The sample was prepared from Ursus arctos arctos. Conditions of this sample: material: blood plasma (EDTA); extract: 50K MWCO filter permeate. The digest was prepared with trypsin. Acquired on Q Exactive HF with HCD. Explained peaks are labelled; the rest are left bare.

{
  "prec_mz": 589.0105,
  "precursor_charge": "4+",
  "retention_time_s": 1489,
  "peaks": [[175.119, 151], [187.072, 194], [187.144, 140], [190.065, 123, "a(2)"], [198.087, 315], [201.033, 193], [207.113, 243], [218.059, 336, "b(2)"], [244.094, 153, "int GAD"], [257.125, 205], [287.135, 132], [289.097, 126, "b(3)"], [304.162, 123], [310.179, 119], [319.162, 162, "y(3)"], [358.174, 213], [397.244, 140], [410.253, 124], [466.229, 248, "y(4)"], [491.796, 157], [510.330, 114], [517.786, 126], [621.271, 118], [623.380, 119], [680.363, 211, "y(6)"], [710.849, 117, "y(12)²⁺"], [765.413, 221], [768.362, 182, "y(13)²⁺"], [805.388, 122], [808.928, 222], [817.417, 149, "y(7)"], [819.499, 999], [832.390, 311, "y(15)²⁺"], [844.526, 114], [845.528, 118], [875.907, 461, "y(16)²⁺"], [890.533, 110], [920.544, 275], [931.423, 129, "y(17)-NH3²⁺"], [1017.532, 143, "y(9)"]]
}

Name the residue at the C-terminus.
K = lysine.

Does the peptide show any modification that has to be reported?
Yes, list carbamidomethylation on C2 and carbamidomethylation on C11.

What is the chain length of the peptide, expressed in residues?
A total of 22 residues.

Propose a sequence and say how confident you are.
GC[Carbamidomethyl]AADQSGADC[Carbamidomethyl]DKSLHTLFGDK
Probability: 0.99

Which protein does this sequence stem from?
Albumin (ALB, A0A384C9B0, Ursus maritimus), residues 76 to 97.

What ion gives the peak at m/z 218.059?
m/z 218.059 is assigned as b(2), that is, the first 2 residues (GC), charge 1+.

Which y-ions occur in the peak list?
y3, y4, y6, y7, y9, y12, y13, y15 and y16.

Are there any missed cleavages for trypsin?
1 in total, after K13.